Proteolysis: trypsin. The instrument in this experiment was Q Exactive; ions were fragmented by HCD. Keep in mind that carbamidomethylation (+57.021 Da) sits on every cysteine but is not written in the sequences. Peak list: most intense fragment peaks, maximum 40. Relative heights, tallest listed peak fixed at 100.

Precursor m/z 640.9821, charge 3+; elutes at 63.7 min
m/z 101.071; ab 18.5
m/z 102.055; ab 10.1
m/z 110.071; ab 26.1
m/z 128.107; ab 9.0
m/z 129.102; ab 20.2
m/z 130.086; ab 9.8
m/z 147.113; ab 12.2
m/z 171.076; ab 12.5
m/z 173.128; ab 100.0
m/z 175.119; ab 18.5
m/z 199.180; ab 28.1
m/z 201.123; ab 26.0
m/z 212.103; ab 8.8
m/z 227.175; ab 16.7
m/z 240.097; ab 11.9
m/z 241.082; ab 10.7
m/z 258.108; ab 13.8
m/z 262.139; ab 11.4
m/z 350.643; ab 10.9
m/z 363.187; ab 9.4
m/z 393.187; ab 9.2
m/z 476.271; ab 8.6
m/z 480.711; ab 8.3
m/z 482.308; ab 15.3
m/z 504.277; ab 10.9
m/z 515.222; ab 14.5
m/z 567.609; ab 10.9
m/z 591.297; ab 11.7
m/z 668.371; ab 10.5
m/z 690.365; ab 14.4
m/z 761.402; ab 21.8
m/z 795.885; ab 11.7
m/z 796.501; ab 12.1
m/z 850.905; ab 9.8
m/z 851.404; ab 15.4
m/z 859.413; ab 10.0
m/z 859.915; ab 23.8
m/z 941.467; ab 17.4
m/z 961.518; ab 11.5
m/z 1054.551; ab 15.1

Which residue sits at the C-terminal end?
Lysine, symbol K.

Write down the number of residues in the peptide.
Its length is 17 residues.

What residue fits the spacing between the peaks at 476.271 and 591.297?
The gap equals 115.026 and corresponds to aspartate (D), which has a residue mass of 115.027.

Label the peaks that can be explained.
- 110.071: H immonium
- 761.402: y7
- 129.102: y1-H2O
- 515.222: b9-H2O++
- 690.365: y6
- 147.113: y1
- 591.297: y5
- 961.518: y9
- 262.139: y2
- 350.643: b6-H2O++
- 241.082: b2-H2O
- 102.055: a1
- 130.086: y1-NH3
- 363.187: y3
- 476.271: y4
- 480.711: b8++

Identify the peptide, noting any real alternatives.
#1 EEAHHNLESLAVDLTDK - 99%

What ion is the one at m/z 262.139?
It is y2 at m/z 262.139: the last 2 residues (DK), charge 1+.

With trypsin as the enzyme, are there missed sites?
There are none.